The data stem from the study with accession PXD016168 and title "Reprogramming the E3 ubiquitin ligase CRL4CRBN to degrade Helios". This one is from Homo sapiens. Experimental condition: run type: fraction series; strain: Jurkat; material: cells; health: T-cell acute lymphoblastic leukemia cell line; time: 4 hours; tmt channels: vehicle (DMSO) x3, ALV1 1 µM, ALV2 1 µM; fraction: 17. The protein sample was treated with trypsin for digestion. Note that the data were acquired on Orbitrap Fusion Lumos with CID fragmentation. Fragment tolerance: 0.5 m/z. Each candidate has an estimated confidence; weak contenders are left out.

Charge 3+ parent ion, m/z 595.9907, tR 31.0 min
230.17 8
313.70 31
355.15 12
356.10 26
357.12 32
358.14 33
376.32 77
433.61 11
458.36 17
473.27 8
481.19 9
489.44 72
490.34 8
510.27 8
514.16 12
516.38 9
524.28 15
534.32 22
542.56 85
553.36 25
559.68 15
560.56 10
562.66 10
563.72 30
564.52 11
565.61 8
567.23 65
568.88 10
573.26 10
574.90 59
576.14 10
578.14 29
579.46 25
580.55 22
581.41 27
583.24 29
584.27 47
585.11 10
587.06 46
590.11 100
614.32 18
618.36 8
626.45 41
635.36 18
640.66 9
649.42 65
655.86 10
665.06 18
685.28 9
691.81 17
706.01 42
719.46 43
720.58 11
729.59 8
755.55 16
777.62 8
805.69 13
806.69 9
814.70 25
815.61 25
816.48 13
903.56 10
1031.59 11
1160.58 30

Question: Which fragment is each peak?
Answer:
- 313.70: y3^2
- 376.32: y1
- 458.36: b2
- 489.44: y2
- 490.34: y2 13C
- 516.38: b7^2
- 534.32: y7^2
- 590.11: precursor-H2O^3
- 618.36: b3
- 626.45: y3
- 649.42: b9^2
- 665.06: y9^2
- 706.01: b10^2
- 719.46: b4
- 720.58: b4 13C
- 729.59: y10^2
- 755.55: y4
- 903.56: b6
- 1031.59: b7
- 1160.58: b8

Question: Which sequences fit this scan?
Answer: (tmt)-VEC(cam)TPSQEHLK(tmt)
Conf.: 99%

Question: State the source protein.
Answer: Protein fem-1 homolog A (FEM1A, Q9BSK4), residues 508 to 518.

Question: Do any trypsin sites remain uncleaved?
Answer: No missed sites.

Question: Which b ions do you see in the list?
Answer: b2, b3, b4, b6, b7, b8, b9 and b10.